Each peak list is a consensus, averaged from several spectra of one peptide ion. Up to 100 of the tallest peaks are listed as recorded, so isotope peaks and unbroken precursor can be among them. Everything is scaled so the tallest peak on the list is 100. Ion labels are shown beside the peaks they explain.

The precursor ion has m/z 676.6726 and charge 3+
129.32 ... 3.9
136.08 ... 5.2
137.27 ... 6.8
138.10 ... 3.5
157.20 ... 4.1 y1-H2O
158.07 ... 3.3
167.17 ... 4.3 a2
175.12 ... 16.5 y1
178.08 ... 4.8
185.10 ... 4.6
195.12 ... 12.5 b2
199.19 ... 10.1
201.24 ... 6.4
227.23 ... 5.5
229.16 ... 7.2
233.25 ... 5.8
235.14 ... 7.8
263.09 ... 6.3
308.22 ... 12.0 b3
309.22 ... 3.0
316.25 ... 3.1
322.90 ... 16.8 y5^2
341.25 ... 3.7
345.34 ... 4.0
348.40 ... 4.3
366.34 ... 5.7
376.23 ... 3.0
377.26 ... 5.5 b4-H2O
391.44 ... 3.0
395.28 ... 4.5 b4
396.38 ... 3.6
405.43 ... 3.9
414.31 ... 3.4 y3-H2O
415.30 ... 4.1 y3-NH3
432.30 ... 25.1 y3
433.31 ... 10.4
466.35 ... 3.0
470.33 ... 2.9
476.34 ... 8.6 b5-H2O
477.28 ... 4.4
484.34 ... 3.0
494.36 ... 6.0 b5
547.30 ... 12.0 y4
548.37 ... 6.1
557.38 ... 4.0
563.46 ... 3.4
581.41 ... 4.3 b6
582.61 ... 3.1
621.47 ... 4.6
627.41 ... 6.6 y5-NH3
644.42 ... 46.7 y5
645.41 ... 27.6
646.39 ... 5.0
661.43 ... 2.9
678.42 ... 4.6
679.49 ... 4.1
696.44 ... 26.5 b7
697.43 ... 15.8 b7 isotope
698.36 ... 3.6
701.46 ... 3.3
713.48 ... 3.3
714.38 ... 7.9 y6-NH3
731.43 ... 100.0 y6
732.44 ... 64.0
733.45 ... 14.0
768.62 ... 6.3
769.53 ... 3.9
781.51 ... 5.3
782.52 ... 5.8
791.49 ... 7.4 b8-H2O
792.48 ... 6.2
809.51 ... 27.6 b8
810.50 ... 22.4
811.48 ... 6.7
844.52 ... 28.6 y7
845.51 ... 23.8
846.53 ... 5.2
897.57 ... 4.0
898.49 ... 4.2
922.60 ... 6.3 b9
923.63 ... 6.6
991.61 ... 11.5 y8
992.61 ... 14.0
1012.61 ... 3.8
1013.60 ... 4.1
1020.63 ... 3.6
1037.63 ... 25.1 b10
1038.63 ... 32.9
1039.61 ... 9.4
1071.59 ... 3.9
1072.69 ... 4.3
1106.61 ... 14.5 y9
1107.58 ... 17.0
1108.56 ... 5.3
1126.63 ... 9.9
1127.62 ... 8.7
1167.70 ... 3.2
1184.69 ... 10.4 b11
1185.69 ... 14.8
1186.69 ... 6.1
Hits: {"GHLSVSDLLDFISPDQER": "high"}
Modified residues: none | Calculated monoisotopic mass: 2026.9960 Da | Explained intensity: 47% | Order taken from the database: G1-H2, Q16-E17

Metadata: Species of origin: Zea mays. Frag. method: HCD. Fragment tolerance: 0.5 m/z.